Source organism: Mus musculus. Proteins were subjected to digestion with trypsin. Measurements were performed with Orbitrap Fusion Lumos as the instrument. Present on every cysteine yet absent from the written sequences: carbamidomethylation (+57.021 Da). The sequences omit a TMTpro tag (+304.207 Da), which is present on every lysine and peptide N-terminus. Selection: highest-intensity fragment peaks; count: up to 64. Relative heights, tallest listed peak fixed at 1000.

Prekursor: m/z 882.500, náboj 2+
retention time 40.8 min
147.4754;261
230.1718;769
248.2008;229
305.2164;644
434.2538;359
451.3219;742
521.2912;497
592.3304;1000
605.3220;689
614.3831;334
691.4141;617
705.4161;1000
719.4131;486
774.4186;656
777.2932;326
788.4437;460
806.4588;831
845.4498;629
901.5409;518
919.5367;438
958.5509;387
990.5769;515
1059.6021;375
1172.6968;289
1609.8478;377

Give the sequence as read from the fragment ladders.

At charge 2+, a precursor m/z of 882.500 gives a neutral mass of 1762.985 Da.

For the y series, read from the C-terminus and start from water plus a proton (19.018):
y1 451.3219: +432.3041 = K(+304.21)
y2 614.3831: +163.0612 = Y
y3 774.4186: +160.0355 = C(+57.02)
y4 845.4498: +71.0312 = A
y5 958.5509: +113.1011 = L/I
y6 1059.6021: +101.0512 = T
From: last y ion; to: whole peptide (MH+); difference: 704.39 = a gap, not read here

From a start of one proton (1.007), the b ions read from the N-terminal end:
b1 434.2538: +433.2465 = E with the terminal +304.21
b2 521.2912: +87.0374 = S
b3 592.3304: +71.0392 = A
b4 705.4161: +113.0857 = L/I
b5 806.4588: +101.0427 = T
b6 919.5367: +113.0779 = L/I
b7 990.5769: +71.0402 = A
MH+ less water exceeds the last b ion by 755.41, corresponding to a gap, not read here

The peptide that matches is ESALTLACYK, with a calculated mass of 1762.978 Da. These steps cannot tell L from I.

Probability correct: 99%
Fragment annotation: [(305.2164, "intact tag"), (434.2538, "b1"), (451.3219, "y1"), (521.2912, "b2"), (592.3304, "b3"), (614.3831, "y2"), (705.4161, "b4"), (774.4186, "y3"), (788.4437, "b5-H2O"), (806.4588, "b5"), (845.4498, "y4"), (901.5409, "b6-H2O"), (919.5367, "b6"), (958.5509, "y5"), (990.5769, "b7"), (1059.6021, "y6")]